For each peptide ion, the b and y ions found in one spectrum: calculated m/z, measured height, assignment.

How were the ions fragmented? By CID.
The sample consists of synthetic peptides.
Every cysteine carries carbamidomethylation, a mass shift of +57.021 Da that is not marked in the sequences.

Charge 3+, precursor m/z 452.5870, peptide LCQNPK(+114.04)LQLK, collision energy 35
420.769 (100.0) (y6++),
501.340 (45.0) (y4),
621.835 (33.0) (y9++),
516.224 (26.0) (b4),
541.819 (16.0) (y8++),
613.276 (13.0) (b5),
274.122 (12.0) (b2),
388.255 (11.0) (y3),
428.211 (10.0) (b6++),
477.790 (10.0) (y7++),
260.197 (7.0) (y2),
605.324 (7.0) (b9++),
402.181 (6.0) (b3),
484.753 (4.0) (b7++),
147.113 (3.0) (y1),
548.782 (3.0) (b8++),
372.242 (2.0) (y5++),
743.477 (2.0) (y5),
840.530 (2.0) (y6)

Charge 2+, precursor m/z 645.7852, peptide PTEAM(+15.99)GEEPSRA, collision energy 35
559.283 (100.0) (y5),
745.348 (37.0) (y7),
732.287 (27.0) (b7),
892.383 (18.0) (y8),
597.259 (15.0) (y11++),
963.420 (15.0) (y9),
1092.463 (12.0) (y10),
399.187 (9.0) (b4),
546.223 (9.0) (b5),
482.214 (8.0) (y9++),
601.261 (8.0) (b11++),
688.326 (8.0) (y6),
328.150 (6.0) (b3),
603.244 (6.0) (b6),
546.735 (4.0) (y10++),
1193.510 (4.0) (y11),
199.108 (3.0) (b2),
430.241 (2.0) (y4),
861.329 (2.0) (b8),
446.695 (1.0) (y8++)

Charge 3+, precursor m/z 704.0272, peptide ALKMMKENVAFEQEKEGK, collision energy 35
899.429 (100.0) (y15++),
953.974 (51.0) (b16++),
833.909 (50.0) (y14++),
963.477 (43.0) (y16++),
994.484 (32.0) (y8),
1065.521 (25.0) (y9),
847.416 (20.0) (y7),
768.389 (18.0) (y13++),
575.304 (15.0) (b5),
444.264 (13.0) (b4),
946.485 (13.0) (b8),
639.820 (11.0) (y11++),
825.405 (11.0) (b14++),
982.484 (11.0) (b17++),
889.452 (10.0) (b15++),
461.272 (9.0) (y4),
497.746 (9.0) (y8++),
590.314 (9.0) (y5),
718.373 (9.0) (y6),
533.264 (7.0) (y9++),
1116.590 (7.0) (b10),
1045.553 (6.0) (b9),
558.799 (5.0) (b10++),
632.333 (5.0) (b11++),
333.177 (4.0) (y3),
523.280 (4.0) (b9++),
760.884 (4.0) (b13++),
582.798 (3.0) (y10++),
832.442 (3.0) (b7),
1020.019 (3.0) (y17++),
204.134 (2.0) (y2),
313.223 (2.0) (b3),
473.746 (2.0) (b8++),
1164.589 (2.0) (y10),
1263.659 (2.0) (b11),
1278.632 (2.0) (y11),
424.211 (1.0) (y7++),
1392.701 (1.0) (b12)

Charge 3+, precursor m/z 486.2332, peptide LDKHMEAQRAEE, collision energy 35
655.320 (100.0) (b11++),
672.304 (89.0) (y11++),
614.791 (71.0) (y10++),
703.337 (60.0) (y6),
550.743 (56.0) (y9++),
377.681 (33.0) (b6++),
632.300 (25.0) (y5),
413.200 (23.0) (b7++),
477.229 (21.0) (b8++),
832.380 (18.0) (y7),
229.118 (17.0) (b2),
504.241 (17.0) (y4),
555.280 (13.0) (b9++),
313.160 (10.0) (b5++),
590.798 (10.0) (b10++),
963.420 (10.0) (y8),
625.313 (9.0) (b5),
148.060 (7.0) (y1),
357.213 (6.0) (b3),
494.272 (6.0) (b4),
352.172 (5.0) (y6++),
247.640 (4.0) (b4++),
316.654 (3.0) (y5++),
348.140 (3.0) (y3),
754.355 (3.0) (b6),
953.451 (3.0) (b8),
1100.479 (3.0) (y9),
252.624 (2.0) (y4++),
416.693 (2.0) (y7++),
825.392 (2.0) (b7),
277.103 (1.0) (y2)